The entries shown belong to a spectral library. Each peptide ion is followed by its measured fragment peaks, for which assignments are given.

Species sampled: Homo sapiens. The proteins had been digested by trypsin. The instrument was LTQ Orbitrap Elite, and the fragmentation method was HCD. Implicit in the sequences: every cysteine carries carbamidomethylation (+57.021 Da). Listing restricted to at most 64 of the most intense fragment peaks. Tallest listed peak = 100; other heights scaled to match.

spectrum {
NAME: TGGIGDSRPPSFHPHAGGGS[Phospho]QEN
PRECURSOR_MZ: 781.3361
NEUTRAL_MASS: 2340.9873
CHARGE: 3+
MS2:
102.05;29 immonium E
110.07;21 immonium H
129.10;11
131.08;27 a2
133.06;100 y1
143.12;17
159.08;58 b2
200.14;11
216.10;95 b3
227.07;32
235.12;16 int. HP
244.09;48 y2-H2O
253.13;12
262.10;13 y2
301.19;48 a4
329.19;11 b4
571.95;10
624.64;13
655.32;14 b13++
674.31;14
698.99;11
732.38;30
744.37;14 b8
758.38;19
758.87;16
763.86;11 b15-NH3++
772.36;34 b15++
807.90;12 b16++
813.88;18
827.88;14 b17-NH3++
828.38;19 b17-NH3++ iso1
836.40;15 b17++
863.89;11
883.89;12
884.42;11 b19-H2O++
892.40;15
892.91;12
893.42;20 b19++
901.94;21
927.94;30 b20-H3PO4++
928.44;42 b20-H3PO4++ iso1
935.41;17 y10-H3PO4
936.45;20
941.42;17
941.90;14
949.91;30
958.43;30 y19-H3PO4++
958.92;34
977.96;21
978.45;16
981.47;19
983.46;14
991.96;74 b21-H3PO4++
1007.92;13
1034.97;16
1042.49;14
1042.99;20
1056.49;33 b22-H3PO4++
1063.47;17
1063.99;14
1071.99;15 y22-H3PO4++
1172.58;17 b12
1208.59;11
1309.63;44 b13
}
Est. probability: 0.99